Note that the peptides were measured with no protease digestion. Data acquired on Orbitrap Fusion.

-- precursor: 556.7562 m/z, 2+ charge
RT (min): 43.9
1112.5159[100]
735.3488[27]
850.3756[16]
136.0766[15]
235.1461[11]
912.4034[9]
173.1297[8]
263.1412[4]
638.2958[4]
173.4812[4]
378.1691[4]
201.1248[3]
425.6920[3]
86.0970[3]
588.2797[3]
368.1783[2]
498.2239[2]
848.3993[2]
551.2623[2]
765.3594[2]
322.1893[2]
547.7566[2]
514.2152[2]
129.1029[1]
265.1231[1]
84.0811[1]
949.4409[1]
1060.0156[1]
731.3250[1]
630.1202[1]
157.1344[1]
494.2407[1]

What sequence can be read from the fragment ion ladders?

The 2+ precursor at m/z 556.7562 corresponds to a neutral mass of 1111.498 Da.

y ladder, starting at 19.018 for water plus a proton, read from the C-terminus:
y2 322.1893: +303.1715 = a gap consistent with F + R
y4 494.2407: +172.0514 = a gap consistent with D + G
y5 551.2623: +57.0216 = G
y6 638.2958: +87.0335 = S
y7 735.3488: +97.0530 = P
y8 850.3756: +115.0268 = D
y9 949.4409: +99.0653 = V
Last y -> MH+ (whole peptide): 163.06 = Y

The b ladder begins at 1.007 (a proton) and is read from the N-terminus:
b2 263.1412: +262.1339 = a gap consistent with V + Y
b3 378.1691: +115.0279 = D

Reading, N- to C-terminus: YVDPSG[172.0514][303.1715] (unresolved stretches are given as masses).

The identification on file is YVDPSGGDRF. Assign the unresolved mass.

172.0514 Da is GD, whose residues add up to 172.048.
303.1715 Da is RF, whose residues add up to 303.170.
The whole peptide comes to 1111.493 Da, against 1111.498 measured.

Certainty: 99%
Fragment ions: immonium Y = 136.08; a2 = 235.15; b2 = 263.14; y2 = 322.19; y7^2 = 368.18; b3 = 378.17; y8^2 = 425.69; y4 = 494.24; parent-18^2 = 547.76; y5 = 551.26; y6 = 638.30; y7 = 735.35; y8 = 850.38; y9 = 949.44; parent = 1112.52